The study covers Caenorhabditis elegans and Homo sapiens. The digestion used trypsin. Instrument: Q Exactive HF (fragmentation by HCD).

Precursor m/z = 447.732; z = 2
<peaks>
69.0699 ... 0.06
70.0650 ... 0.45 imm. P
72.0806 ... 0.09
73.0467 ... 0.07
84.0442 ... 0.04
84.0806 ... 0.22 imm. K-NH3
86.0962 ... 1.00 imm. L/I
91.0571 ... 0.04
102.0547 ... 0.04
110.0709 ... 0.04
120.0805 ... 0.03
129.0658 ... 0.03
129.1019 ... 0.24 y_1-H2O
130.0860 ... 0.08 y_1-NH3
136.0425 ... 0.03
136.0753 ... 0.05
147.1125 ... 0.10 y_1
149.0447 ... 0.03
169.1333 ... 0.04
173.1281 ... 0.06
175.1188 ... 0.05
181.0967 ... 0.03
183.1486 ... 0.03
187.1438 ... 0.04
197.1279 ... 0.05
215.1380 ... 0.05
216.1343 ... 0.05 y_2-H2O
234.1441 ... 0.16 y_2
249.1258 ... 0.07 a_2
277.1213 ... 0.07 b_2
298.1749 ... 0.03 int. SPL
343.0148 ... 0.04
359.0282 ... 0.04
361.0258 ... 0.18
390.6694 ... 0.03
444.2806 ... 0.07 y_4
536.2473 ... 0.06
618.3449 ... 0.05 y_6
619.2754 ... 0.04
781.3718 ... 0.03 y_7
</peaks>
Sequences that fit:
1. IM(+31.99)SSPLSK: 90%
Mods: dioxidation on M2
Chemical formula: C37H67N9O14S
Calculated monoisotopic mass: 893.4528 Da
Cleavages seen: 5 of 7
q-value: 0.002
Precursor neutral mass: 893.449 Da